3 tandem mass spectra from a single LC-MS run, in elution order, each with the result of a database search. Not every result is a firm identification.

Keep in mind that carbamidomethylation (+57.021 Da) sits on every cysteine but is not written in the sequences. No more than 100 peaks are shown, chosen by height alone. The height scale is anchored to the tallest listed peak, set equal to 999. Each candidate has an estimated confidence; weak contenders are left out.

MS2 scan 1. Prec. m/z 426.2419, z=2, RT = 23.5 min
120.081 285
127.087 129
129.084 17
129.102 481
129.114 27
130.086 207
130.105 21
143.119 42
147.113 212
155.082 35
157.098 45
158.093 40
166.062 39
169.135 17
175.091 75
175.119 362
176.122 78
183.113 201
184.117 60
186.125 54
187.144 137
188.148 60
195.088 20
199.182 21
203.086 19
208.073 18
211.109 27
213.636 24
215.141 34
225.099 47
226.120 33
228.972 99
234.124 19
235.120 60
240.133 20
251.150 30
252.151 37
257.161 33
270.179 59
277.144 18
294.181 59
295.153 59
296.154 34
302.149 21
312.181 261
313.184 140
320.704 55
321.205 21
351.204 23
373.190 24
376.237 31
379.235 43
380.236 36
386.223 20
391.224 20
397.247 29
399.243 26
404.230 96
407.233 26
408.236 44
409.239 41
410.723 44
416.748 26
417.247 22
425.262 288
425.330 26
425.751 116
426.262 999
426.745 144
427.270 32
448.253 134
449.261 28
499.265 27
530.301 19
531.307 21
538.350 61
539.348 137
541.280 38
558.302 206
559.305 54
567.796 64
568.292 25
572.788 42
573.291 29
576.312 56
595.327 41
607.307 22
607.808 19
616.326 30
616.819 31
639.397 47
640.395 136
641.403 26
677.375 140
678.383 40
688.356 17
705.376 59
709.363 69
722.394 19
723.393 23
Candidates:
  K[Methyl]NFPGFK 0.90
Annotation: 129.102 [y1-H2O], 120.081 [F immonium], 147.113 [y1], 130.086 [y1-NH3], 558.302 [b5], 677.375 [a6], 448.253 [y4], 404.230 [b3], 709.363 [y6], 294.181 [y2], 705.376 [b6], 559.305 [b5 iso1], 595.327 [y5], 678.383 [a6 iso1], 541.280 [b5-NH3], 257.161 [b2], 376.237 [a3], 449.261 [y4 iso1], 351.204 [y3], 302.149 [int. FPG], 130.105 [y1-H2O iso1], 240.133 [b2-NH3], 386.223 [b3-H2O], 688.356 [b6-NH3]

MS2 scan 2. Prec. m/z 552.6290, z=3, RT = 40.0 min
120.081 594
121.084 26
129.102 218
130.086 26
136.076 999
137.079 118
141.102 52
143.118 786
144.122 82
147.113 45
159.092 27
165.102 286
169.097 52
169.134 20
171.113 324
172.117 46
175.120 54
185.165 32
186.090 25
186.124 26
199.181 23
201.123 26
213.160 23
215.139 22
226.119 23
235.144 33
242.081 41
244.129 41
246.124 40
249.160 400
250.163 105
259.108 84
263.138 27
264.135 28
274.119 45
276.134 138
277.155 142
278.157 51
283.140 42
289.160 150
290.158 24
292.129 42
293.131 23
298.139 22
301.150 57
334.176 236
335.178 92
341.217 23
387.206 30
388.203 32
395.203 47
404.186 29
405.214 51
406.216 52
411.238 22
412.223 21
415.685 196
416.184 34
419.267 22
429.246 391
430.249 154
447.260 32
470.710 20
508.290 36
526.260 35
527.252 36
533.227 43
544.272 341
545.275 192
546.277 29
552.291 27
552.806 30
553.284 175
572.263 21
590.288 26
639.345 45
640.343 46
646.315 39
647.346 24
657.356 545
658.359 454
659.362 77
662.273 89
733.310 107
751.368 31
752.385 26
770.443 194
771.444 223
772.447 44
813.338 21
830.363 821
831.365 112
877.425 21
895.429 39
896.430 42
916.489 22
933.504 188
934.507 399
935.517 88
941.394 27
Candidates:
  GKINSFIGSGGELGYR at M+1 0.25
Annotation: 136.076 [Y immonium], 120.081 [F immonium], 137.079 [Y immonium iso1], 175.120 [y1], 141.102 [b3-H2O++], 169.097 [b2-NH3], 395.203 [y3], 896.430 [y9 iso1], 895.429 [y9], 508.290 [y4], 751.368 [y7], 552.291 [p+++], 121.084 [F immonium iso1], 186.124 [b2], 647.346 [b6], 877.425 [y9-H2O]

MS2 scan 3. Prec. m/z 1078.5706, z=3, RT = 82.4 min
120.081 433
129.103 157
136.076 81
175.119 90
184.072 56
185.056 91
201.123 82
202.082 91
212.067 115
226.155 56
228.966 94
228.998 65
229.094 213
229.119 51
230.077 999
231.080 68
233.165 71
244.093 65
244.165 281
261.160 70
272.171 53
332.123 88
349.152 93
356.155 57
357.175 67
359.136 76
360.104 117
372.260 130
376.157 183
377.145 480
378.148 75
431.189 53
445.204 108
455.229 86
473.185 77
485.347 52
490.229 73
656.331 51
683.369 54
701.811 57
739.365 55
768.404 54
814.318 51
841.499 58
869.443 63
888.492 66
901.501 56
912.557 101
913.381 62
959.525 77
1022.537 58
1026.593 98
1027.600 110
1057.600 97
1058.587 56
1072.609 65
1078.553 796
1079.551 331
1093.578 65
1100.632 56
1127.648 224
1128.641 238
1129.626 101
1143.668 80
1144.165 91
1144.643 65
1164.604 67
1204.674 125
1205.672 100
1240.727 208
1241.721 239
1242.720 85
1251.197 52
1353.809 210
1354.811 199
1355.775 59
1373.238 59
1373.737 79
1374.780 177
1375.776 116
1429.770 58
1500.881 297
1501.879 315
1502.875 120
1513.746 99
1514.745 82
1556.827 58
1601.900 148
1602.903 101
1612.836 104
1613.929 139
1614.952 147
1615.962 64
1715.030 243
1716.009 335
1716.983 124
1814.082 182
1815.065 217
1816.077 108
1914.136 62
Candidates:
  NN[Deamidated]FLDENVSDATVVTLFLLTNANELLKPK 0.50
  N[Deamidated]NFLDENVSDATVVTLFLLTNANELLKPK 0.35
  NNFLDEN[Deamidated]VSDATVVTLFLLTNANELLKPK 0.05
The site of the modification is ambiguous.
Annotation (first sequence): 230.077 [b2], 377.145 [b3], 120.081 [F immonium], 1501.879 [y13 iso1], 1500.881 [y13], 244.165 [y2], 1241.721 [y11 iso1], 1127.648 [y10], 1353.809 [y12], 1240.727 [y11], 1354.811 [y12 iso1], 1814.082 [y16], 129.103 [y1-H2O], 372.260 [y3], 1502.875 [y13 iso2], 212.067 [b2-H2O], 1027.600 [y9 iso1], 912.557 [y8], 1026.593 [y9], 349.152 [a3], 202.082 [a2], 1242.720 [y11 iso2], 201.123 [int. TV], 359.136 [b3-H2O], 378.148 [b3 iso1], 490.229 [b4], 233.165 [int. FL-CO], 261.160 [int. FL], 231.080 [b2 iso1], 357.175 [int. NEL], 244.093 [int. EN], 226.155 [y2-H2O], 1100.632 [y20++], 485.347 [y4], 229.119 [int. LD]

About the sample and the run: Experimental condition: organism: Metallosphaera javensis; material: whole cells; treatment: none (host monoculture). Digest: trypsin. Instrument and fragmentation method: Orbitrap Exploris 480, HCD.